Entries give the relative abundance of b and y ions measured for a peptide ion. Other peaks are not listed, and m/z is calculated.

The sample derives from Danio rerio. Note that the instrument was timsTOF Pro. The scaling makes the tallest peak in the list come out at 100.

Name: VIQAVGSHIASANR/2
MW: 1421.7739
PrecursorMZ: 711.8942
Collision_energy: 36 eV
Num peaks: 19
213.160 18 b2
341.218 90 b3
360.199 23 y3
412.255 74 b4
447.231 7 y4
511.324 16 b5
518.268 44 y5
568.345 25 b6
631.352 72 y6
655.377 11 b7
768.411 37 y7
792.436 10 b8
855.443 22 y8
905.520 30 b9
912.465 100 y9
1011.533 37 y10
1063.589 12 b11
1082.570 11 y11
1210.629 12 y12

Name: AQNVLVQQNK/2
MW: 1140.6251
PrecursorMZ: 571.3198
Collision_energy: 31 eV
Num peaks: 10
314.146 93 b3
389.214 26 y3
413.214 16 b4
517.273 100 y4
526.298 36 b5
616.341 64 y5
625.367 14 b6
729.425 84 y6
828.494 31 y7
942.537 69 y8

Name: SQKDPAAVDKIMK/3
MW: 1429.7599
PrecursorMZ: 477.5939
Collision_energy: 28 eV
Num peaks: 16
278.153 18 y2
367.217 34 y6²⁺
391.237 44 y3
459.220 100 b4
519.332 21 y4
520.772 48 b10²⁺
544.294 52 y10²⁺
556.273 32 b5
577.314 46 b11²⁺
627.310 31 b6
634.359 36 y5
698.347 49 b7
733.428 27 y6
804.465 38 y7
875.502 25 y8
972.555 7 y9

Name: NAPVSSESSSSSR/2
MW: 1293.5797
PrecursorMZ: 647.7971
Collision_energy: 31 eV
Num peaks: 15
186.087 43 b2
283.140 41 b3
349.183 64 y3
382.208 22 b4
436.215 24 y4
469.241 36 b5
523.247 50 y5
556.273 18 b6
610.279 57 y6
685.315 26 b7
739.322 44 y7
826.354 46 y8
913.386 100 y9
1012.454 21 y10
1109.507 62 y11

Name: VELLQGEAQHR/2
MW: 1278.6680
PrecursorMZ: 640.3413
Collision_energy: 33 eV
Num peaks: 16
229.118 23 b2
312.178 21 y2
342.202 33 b3
440.236 26 y3
455.286 37 b4
511.274 54 y4
583.345 18 b5
640.316 58 y5
640.366 23 b6
697.338 100 y6
825.396 78 y7
840.446 8 b8
938.480 32 y8
968.505 14 b9
1051.564 5 y9
1180.607 8 y10

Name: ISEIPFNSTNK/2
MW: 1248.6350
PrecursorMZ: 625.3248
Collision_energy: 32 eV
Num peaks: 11
261.156 5 y2
330.166 24 b3
362.203 10 y3
443.250 14 b4
449.235 15 y4
563.278 22 y5
710.347 12 y6
807.400 100 y7
920.484 7 y8
1049.526 4 y9
1136.558 11 y10

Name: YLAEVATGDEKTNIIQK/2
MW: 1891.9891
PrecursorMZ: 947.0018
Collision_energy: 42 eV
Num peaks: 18
275.171 38 y2
348.192 61 b3
388.255 33 y3
477.234 60 b4
501.340 57 y4
576.303 100 b5
615.382 60 y5
647.340 60 b6
716.430 17 y6
748.388 31 b7
805.409 36 b8
844.525 58 y7
920.436 28 b9
973.568 28 y8
1145.616 14 y10
1177.573 64 b11
1246.664 12 y11
1317.701 14 y12

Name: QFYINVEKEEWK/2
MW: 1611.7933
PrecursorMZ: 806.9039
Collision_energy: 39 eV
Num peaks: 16
276.134 59 b2
333.192 100 y2
439.198 93 b3
462.235 16 y3
552.282 20 b4
591.277 36 y4
666.325 39 b5
719.372 84 y5
765.393 61 b6
848.415 93 y6
894.436 77 b7
947.483 79 y7
1061.526 39 y8
1151.573 18 b9
1174.610 43 y9
1337.674 59 y10

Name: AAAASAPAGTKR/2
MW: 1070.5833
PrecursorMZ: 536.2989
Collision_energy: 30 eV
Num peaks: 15
143.081 17 b2
214.119 12 b3
285.156 12 b4
372.188 15 b5
404.262 2 y3
443.225 9 b6
461.283 17 y4
532.320 16 y5
540.278 9 b7
629.373 100 y6
700.410 35 y7
787.442 39 y8
858.479 24 y9
929.516 11 y10
1000.553 5 y11

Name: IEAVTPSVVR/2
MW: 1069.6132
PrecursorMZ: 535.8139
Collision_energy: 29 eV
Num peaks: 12
243.134 100 b2
274.187 8 y2
314.171 18 b3
373.256 65 y3
413.239 47 b4
460.288 46 y4
514.287 22 b5
557.341 62 y5
658.388 31 y6
757.457 39 y7
828.494 46 y8
957.536 45 y9

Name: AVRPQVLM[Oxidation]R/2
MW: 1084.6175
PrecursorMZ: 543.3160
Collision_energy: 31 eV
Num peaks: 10
322.154 24 y2
327.214 100 b3
435.238 8 y3
534.307 64 y4
552.325 47 b5
651.394 47 b6
662.365 23 y5
759.418 45 y6
764.478 54 b7
911.513 25 b8

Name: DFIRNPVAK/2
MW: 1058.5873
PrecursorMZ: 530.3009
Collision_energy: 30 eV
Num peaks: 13
218.150 17 y2
263.103 11 b2
317.218 24 y3
376.187 10 b3
414.271 13 y4
528.314 18 y5
532.288 21 b4
646.331 100 b5
684.415 19 y6
743.383 8 b6
797.499 9 y7
842.452 54 b7
913.489 33 b8

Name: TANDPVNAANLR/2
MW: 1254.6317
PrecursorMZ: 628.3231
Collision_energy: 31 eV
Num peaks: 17
287.135 23 b3
288.203 7 y2
402.162 50 b4
402.246 13 y3
473.283 31 y4
499.215 6 b5
544.320 37 y5
598.283 8 b6
658.363 51 y6
712.326 6 b7
757.432 19 y7
783.363 2 b8
854.400 6 b9
854.484 100 y8
969.511 7 y9
1081.527 3 b11
1083.554 5 y10

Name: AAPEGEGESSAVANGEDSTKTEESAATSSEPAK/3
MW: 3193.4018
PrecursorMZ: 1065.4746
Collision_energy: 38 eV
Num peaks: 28
369.177 33 b4
426.198 20 b5
444.245 69 y4
531.277 36 y5
555.241 18 b6
612.262 18 b7
618.309 16 y6
718.349 85 y14²⁺
741.305 45 b8
790.394 22 y8
828.337 84 b9
861.431 33 y9
869.903 16 y17²⁺
934.424 71 y18²⁺
948.463 47 y10
1019.956 91 y20²⁺
1055.475 100 y21²⁺
1059.459 16 b22²⁺
1085.475 38 b12
1105.009 65 y22²⁺
1140.527 58 y23²⁺
1156.512 49 b13
1184.043 87 y24²⁺
1206.548 22 y12
1227.559 53 y25²⁺
1292.081 16 y26²⁺
1320.591 73 y27²⁺
1385.113 40 y28²⁺